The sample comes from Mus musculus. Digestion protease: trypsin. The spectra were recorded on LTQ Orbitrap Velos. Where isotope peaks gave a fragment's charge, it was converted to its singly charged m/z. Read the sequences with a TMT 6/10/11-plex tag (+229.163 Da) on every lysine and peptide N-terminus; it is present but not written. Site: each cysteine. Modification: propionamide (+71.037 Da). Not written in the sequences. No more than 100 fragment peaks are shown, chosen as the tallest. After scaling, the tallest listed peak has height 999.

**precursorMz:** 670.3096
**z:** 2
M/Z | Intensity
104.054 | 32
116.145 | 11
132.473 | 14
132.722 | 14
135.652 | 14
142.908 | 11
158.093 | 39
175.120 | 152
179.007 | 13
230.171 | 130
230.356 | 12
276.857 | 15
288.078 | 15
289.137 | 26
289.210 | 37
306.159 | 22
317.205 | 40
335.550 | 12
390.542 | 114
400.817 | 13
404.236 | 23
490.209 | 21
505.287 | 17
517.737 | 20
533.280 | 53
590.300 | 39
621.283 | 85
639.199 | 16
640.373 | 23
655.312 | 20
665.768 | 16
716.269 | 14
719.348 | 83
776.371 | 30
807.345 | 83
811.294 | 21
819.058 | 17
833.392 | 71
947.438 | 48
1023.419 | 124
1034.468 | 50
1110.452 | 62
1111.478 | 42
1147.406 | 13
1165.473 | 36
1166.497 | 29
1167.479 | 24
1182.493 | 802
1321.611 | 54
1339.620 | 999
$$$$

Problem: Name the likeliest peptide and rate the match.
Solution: SSEGEGGNSMR
Match confidence: 0.99
Other candidates: nothing close

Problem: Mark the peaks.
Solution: 1339.620 parent | 175.120 y1 | 230.171 intact tag | 1023.419 y10 | 621.283 y6 | 719.348 b5 | 807.345 y8 | 833.392 b7 | 533.280 b3 | 1034.468 b9 | 947.438 b8 | 317.205 b1 | 590.300 b4 | 158.093 y1-NH3 | 289.210 a1 | 104.054 immonium M | 776.371 b6 | 289.137 y2-NH3 | 404.236 b2 | 306.159 y2 | 490.209 y4-NH3 | 505.287 a3

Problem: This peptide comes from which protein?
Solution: 55 kDa erythrocyte membrane protein (Mpp1, P70290), residues 5 to 15.

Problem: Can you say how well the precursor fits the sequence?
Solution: +0.7 ppm, based on a calculated m/z of 670.3091.

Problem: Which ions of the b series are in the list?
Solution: b1, b2, b3, b4, b5, b6, b7, b8 and b9.

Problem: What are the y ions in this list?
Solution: y1, y2, y6, y8 and y10.